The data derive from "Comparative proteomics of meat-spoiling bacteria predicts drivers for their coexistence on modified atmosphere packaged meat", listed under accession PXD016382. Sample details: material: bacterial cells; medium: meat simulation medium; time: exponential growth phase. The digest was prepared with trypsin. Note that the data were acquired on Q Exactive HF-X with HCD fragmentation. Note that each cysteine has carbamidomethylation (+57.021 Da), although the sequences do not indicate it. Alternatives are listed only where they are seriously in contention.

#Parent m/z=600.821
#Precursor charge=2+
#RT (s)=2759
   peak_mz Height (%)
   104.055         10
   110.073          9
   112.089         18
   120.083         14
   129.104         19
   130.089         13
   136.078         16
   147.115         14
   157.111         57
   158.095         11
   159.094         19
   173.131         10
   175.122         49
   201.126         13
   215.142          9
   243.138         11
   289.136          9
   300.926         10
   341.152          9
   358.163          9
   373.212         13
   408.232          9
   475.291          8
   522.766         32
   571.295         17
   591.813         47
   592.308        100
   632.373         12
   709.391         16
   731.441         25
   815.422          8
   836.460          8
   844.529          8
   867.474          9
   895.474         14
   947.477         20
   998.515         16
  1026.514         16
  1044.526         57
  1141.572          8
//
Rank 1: RPPLMNWMR 0.99
PTMs: none; Calculated mass: 1199.6056 Da; Share of listed intensity explained: 65%; Organism: Brochothrix thermosphacta; Observed mass: 1199.627 Da; Residues the ladder does not order: P3-N6
Peak assignments:
104.055: imm(M)
112.089: imm(R-NH3)
157.111: y1-H2O
158.095: y1-NH3
159.094: imm(W)
175.122: y1
289.136: y2-NH3
522.766: y8 2+
591.813: precursor-H2O 2+
592.308: precursor-NH3 2+
709.391: b6
867.474: a7
895.474: b7
947.477: y7
998.515: a8
1026.514: b8
1044.526: y8